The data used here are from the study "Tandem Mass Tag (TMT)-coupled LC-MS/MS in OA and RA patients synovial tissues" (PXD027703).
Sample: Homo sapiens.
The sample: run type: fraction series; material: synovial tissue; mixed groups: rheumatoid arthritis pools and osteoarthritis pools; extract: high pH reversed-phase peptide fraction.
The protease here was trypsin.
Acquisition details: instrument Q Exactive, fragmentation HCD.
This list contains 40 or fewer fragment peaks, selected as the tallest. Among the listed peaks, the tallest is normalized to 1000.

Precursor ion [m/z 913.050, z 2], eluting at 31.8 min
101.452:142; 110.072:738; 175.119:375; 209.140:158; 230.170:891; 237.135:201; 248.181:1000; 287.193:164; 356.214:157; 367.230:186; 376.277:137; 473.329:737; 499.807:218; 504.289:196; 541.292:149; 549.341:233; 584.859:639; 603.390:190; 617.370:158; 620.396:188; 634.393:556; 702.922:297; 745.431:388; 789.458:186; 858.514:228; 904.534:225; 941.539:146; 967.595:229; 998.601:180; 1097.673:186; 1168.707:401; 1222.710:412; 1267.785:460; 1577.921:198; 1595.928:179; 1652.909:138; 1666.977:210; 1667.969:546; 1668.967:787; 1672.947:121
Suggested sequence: [+229.1629]-HHLQIPIHFPK[+229.1629] (confidence 90%)
Chemical formula: C82[13C]8H139N21[15N]2O17
Monoisotopic mass: 1824.0928 Da
Intensity explained: 33%
Cleavages seen: 8 of 10
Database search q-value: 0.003
Protein: Glutathione S-transferase kappa 1 (GSTK1, Q9Y2Q3)
Taxon: Homo sapiens
Peak identities:
| m/z | ion |
|---|---|
| 376.277 | y1 |
| 473.329 | y2 |
| 620.396 | y3 |
| 967.595 | y6 |
| 367.230 | b1 |
| 504.289 | b2 |
| 617.370 | b3 |
| 745.431 | b4 |
| 858.514 | b5 |
| 904.534 | precursor-NH3++ |
| 110.072 | imm(H) |
| 230.170 | whole tag |